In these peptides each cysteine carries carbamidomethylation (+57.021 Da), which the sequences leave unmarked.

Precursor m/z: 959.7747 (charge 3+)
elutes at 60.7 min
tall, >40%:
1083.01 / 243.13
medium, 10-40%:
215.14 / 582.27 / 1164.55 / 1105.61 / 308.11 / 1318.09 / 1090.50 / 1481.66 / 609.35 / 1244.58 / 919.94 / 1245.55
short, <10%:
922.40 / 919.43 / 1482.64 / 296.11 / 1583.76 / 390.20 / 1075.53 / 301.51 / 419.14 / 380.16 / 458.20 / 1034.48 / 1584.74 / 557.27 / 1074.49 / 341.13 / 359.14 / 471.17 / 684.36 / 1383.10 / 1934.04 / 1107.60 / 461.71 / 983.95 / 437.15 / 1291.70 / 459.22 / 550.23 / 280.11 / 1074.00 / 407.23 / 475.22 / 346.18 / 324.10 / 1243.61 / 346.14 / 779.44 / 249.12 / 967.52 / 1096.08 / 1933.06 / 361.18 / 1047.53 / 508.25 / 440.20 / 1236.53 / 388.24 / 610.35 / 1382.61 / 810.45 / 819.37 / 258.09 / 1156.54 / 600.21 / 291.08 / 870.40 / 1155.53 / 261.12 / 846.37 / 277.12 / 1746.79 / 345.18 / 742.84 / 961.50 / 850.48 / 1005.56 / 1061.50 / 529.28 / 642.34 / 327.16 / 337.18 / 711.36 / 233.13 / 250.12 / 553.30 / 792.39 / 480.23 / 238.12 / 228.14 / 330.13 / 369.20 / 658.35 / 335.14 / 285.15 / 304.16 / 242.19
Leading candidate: IEFCYPTEVTRPYMPAPQDMFER
Reliability: secure, 99%
PTMs: only the fixed ones | Calculated monoisotopic mass: 2876.2972 Da | Precursor error: +1.8 ppm | Share of listed intensity explained: 62% | Cleavages seen: 14 of 22 | From protein: ABC transporter substrate-binding protein (OGH68_25845, A0ABY6IC16) | Protein positions: 397-419 | Species: Streptomyces peucetius | Order taken from the database: V9-T10, P12-M14, P15-A16, P17-D19, M20-F21, E22-R23
Matched peaks:
304.16 y2
582.27 y4
922.40 y7
461.71 y7++
1090.50 y9
1481.66 y12
819.37 y13++
919.43 y15++
983.95 y16++
1034.48 y17++
1083.01 y18++
1164.55 y19++
1244.58 y20++
1318.09 y21++
1382.61 y22++
243.13 b2
390.20 b3
550.23 b4
1074.00 y18-H2O++
1074.49 y18-NH3++
1155.53 y19-H2O++
215.14 a2
233.13 int YP-CO
249.12 int EF-CO
261.12 int YP
277.12 int EF
280.11 int FC-CO
296.11 int CY-CO
308.11 int FC
324.10 int CY
419.14 int EFC-H2O
437.15 int EFC
471.17 int FCY
600.21 int EFCY
684.36 int PTEVTR
1383.10 y22++ M+1

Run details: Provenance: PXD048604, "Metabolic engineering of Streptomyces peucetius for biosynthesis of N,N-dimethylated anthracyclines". The material is from Streptomyces peucetius subsp. caesius. The sample was digested using trypsin. Acquisition details: instrument Q Exactive HF, fragmentation HCD.